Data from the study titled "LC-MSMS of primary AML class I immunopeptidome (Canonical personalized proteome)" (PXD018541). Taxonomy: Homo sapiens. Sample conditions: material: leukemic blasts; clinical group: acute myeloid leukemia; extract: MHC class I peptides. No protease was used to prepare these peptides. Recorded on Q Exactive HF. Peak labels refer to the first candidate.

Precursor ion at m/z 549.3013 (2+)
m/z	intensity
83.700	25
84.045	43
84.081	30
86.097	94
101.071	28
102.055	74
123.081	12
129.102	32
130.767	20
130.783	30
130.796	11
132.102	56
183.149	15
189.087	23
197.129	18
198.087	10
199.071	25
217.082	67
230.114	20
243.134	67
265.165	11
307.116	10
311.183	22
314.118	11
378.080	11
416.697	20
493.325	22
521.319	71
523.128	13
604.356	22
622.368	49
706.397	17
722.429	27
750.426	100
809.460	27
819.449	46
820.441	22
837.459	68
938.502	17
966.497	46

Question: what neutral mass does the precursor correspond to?
The m/z less the proton mass (1.00728), all multiplied by 2, is 1096.588 Da.

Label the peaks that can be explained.
E-H2O immonium 84.045, L/I immonium 86.097, Q immonium 101.071, E immonium 102.055, y1 132.102, internal SE-CO 189.087, internal SE-H2O 199.071, internal SE 217.082, internal TQ 230.114, y2-H2O 243.134, b3 311.183, a5 493.325, b5 521.319, b6-H2O 604.356, b6 622.368, a7 722.429, b7 750.426, a8 809.460, b8-H2O 819.449, b8 837.459, a9 938.502, b9 966.497

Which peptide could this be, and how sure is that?
GPRPITQSEL [0.99]